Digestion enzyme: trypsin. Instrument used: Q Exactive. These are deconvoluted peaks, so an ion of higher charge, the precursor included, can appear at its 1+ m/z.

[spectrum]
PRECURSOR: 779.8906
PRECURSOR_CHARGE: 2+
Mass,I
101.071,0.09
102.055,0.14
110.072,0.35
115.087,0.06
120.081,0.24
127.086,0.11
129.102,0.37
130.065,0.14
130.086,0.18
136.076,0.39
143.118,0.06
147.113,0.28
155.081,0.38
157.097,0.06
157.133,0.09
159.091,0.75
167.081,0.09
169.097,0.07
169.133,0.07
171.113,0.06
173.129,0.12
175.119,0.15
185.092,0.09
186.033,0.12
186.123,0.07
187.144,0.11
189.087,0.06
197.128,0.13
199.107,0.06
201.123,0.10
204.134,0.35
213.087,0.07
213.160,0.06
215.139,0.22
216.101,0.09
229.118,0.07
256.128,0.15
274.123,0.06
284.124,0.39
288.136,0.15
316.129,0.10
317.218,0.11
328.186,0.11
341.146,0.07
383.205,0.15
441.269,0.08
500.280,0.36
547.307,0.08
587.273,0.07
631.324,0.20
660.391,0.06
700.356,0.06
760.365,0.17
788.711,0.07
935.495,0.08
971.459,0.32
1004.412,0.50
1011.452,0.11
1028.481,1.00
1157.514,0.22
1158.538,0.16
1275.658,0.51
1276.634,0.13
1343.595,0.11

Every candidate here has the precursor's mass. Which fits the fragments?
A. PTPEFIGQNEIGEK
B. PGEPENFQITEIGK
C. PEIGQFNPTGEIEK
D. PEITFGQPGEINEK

Answer: B

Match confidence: very strong, 99%
Peak assignments:
y1	147.113
y2	204.134
y3	317.218
y5	547.307
y6	660.391
y11	1275.658
b2	155.081
b3	284.124
y1-H2O	129.102
y1-NH3	130.086
y2-H2O	186.123
a2	127.086
a3	256.128
internal PEN	341.146
imm Q	101.071
imm E	102.055
imm F	120.081